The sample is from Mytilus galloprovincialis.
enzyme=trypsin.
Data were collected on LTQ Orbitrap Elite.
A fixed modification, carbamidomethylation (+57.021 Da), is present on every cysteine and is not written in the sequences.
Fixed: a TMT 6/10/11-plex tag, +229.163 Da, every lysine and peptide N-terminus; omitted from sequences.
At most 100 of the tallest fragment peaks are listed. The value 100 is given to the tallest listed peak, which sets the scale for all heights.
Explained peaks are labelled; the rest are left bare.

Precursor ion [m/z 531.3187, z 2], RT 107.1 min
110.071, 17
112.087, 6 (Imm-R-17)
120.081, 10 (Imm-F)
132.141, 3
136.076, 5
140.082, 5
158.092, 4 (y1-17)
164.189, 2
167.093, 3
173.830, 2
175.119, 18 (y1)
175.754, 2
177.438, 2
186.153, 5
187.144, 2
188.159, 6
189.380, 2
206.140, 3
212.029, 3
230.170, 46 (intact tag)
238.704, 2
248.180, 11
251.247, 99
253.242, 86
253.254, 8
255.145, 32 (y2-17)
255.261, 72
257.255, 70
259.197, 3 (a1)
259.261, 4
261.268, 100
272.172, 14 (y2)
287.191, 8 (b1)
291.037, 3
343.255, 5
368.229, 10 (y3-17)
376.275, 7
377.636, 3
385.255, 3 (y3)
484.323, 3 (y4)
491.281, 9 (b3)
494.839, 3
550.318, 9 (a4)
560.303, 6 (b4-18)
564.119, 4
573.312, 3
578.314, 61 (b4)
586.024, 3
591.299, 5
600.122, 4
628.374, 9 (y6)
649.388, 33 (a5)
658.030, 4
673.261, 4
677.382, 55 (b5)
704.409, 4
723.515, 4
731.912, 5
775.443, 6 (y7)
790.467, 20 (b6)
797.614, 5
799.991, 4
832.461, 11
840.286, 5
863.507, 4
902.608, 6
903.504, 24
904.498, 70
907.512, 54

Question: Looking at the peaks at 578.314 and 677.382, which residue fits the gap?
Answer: A gap of 99.068 fits valine (V), residue mass 99.068.

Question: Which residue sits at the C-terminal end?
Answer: Arginine, written R.

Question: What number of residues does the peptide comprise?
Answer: 8 residues long.

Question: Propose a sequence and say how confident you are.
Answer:
1. GFGSVLPR: almost certain

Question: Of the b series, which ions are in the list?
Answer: b1, b3, b4, b5 and b6.

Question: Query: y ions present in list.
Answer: y1, y2, y3, y4, y6 and y7.

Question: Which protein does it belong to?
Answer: Uncharacterized protein (MGAL_10B035596, A0A8B6G9Y3), residues 117 to 124.